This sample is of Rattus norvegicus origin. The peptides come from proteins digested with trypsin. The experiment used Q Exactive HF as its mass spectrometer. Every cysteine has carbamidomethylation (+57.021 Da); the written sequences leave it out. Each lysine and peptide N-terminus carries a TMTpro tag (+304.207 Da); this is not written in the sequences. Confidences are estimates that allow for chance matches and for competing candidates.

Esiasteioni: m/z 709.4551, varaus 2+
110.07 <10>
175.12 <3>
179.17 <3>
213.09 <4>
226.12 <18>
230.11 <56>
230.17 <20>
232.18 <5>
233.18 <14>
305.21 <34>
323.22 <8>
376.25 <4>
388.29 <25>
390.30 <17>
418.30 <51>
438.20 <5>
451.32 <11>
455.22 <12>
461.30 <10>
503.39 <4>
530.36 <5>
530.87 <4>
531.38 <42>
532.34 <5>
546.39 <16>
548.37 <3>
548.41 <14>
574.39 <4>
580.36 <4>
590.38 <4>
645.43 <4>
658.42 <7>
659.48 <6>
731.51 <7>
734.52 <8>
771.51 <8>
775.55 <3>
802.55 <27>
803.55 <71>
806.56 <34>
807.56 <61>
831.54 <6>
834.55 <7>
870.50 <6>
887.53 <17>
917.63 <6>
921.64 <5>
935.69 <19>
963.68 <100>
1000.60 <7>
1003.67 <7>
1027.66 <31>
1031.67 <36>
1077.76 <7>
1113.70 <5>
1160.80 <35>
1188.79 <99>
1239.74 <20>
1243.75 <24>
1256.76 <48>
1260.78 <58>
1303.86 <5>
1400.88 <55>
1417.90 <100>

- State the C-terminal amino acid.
  Residue: asparagine (N).

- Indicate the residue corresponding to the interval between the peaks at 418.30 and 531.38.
  gap=113.08; residue=leucine or isoleucine (L/I); residue mass=113.08

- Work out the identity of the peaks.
  230.11  y2 +PN
455.22  y4 +PQ
887.53  y5 +K
1000.60  y6 +L
418.30  b1 +L
531.38  b2 +L
963.68  b3 +K
530.87  b4++ +P
1188.79  b5 +Q
213.09  y2-NH3
438.20  y4-NH3
870.50  y5-NH3
390.30  a1
503.39  a2
935.69  a3
1160.80  a5
1417.90  parent
658.42  int(KPQ)
771.51  int(LKPQ)
305.21  intact tag

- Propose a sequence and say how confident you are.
  LLKPQPN (confidence 95%)